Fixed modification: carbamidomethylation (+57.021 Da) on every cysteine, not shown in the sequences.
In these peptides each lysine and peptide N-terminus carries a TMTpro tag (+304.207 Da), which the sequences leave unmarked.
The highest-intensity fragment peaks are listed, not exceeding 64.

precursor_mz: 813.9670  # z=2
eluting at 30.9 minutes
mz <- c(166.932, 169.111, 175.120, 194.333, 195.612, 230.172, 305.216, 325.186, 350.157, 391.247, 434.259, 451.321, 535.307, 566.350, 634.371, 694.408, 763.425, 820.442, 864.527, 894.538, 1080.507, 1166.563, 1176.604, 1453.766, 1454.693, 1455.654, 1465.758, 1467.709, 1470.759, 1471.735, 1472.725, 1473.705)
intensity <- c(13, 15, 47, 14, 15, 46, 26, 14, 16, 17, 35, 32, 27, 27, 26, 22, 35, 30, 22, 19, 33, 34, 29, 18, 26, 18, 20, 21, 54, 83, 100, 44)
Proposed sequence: ETVEGLQDK
Conf.: very strong, 99%
Elemental formula: C58[13C]14H121N13[15N]4O24
Theoretical neutral mass: 1625.9121 Da
Share of listed intensity explained: 32%
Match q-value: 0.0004
Annotation: y1+ = 451.321, y2+ = 566.350, y3+ = 694.408, y5+ = 864.527, b1+ = 434.259, b2+ = 535.307, b3+ = 634.371, b4+ = 763.425, b5+ = 820.442, b8+ = 1176.604, intact tag = 305.216

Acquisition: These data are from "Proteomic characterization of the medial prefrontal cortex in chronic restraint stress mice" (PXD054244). Biological source: Mus musculus. The sample: material: medial prefrontal cortex. Digest: trypsin. Mass spectrometer used: Orbitrap Fusion Lumos.